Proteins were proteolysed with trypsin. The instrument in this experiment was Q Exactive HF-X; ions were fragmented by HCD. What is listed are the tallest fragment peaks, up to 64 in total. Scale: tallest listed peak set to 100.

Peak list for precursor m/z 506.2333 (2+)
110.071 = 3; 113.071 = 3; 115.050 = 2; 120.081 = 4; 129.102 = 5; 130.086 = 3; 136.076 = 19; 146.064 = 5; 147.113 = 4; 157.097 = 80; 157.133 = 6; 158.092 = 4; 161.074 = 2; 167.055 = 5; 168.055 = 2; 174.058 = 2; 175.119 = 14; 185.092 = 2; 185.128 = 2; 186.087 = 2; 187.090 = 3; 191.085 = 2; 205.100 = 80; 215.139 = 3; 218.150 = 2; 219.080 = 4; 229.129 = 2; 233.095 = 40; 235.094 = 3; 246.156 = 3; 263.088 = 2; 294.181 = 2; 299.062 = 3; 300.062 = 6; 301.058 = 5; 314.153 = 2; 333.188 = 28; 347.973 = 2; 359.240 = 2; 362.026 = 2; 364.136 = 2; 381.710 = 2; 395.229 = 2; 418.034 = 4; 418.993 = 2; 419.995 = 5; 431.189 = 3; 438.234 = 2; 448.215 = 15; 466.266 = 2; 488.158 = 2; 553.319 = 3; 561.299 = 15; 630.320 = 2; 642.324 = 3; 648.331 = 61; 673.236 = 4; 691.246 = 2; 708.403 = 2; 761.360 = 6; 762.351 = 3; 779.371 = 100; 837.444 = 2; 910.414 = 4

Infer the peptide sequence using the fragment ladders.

With m/z 506.2333 and charge 2+, the precursor has a neutral mass of 1010.452 Da.

y ions in order from the C-terminus, measured from water plus a proton (19.018):
y1 175.119: +156.101 = R
y2 246.156: +71.037 = A
y3 333.188: +87.032 = S
y4 448.215: +115.027 = D
y5 561.299: +113.084 = L/I
y6 648.331: +87.032 = S
y7 779.371: +131.040 = M
y8 910.414: +131.043 = M
Last y -> MH+ (whole peptide): 101.05 = T

In the b series, reading runs from the N-terminus and begins at a proton (1.007):
b2 233.095: +232.088 = a gap, perhaps M + T
b3 364.136: +131.041 = M

Match: TMMSIDSAR, calculated mass 1010.453 Da. The steps do not tell L from I, so the letters chosen there are not shown by the ladders.

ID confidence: 99%
Assigned peaks:
158.09	y1-17
175.12	y1
191.09	int MS-28
205.10	a2
219.08	int MS
229.13	y2-17
233.10	b2
235.09	int MM-28
246.16	y2
263.09	int MM
333.19	y3
364.14	b3
431.19	y4-17
448.22	y4
561.30	y5
630.32	y6-18
648.33	y6
761.36	y7-18
762.35	y7-17
779.37	y7
910.41	y8